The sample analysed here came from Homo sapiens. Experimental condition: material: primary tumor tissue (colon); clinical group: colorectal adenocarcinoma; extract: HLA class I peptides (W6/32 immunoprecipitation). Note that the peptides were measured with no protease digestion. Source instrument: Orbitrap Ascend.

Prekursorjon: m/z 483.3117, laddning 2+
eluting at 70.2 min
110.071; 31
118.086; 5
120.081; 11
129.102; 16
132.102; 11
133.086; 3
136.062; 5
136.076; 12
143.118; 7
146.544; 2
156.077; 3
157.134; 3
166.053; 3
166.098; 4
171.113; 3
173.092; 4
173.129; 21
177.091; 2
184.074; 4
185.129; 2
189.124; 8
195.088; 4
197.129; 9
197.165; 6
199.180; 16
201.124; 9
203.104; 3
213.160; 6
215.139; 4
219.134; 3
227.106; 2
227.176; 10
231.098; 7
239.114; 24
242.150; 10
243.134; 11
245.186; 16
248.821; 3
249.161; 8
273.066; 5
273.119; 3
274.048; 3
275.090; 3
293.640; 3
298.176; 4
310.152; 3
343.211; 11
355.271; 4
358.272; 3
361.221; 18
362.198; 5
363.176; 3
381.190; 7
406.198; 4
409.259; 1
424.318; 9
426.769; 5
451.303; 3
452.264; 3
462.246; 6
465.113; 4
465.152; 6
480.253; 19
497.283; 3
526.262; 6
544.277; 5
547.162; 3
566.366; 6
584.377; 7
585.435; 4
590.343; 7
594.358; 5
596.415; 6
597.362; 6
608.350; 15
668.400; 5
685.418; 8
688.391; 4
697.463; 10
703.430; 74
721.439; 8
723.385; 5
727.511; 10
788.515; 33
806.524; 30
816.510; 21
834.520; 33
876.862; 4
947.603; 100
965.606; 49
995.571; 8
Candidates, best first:
* HTAAVKLLL - firm, 99%
Modifications: none
Formula: C45H80N12O11
Mass error: +2.0 ppm
Matched intensity: 40%
Bond coverage: 7 of 8
From protein: Ankyrin repeat domain-containing protein 17 (ANKRD17, O75179)
Organism: Homo sapiens
Observed mass: 964.609 Da
Residues whose order the peaks leave open: H1-T2
Assignments: 132.10: y1, 245.19: y2, 358.27: y3, 585.44: y5, 727.51: y7, 239.11: b2, 310.15: b3, 381.19: b4, 480.25: b5, 608.35: b6, 721.44: b7, 361.22: b7(2+), 834.52: b8, 227.18: y2-H2O, 363.18: b4-H2O, 462.25: b5-H2O, 590.34: b6-H2O, 703.43: b7-H2O, 816.51: b8-H2O, 452.26: a5, 806.52: a8, 242.15: int(AAV), 355.27: int(KLL), 110.07: Imm-H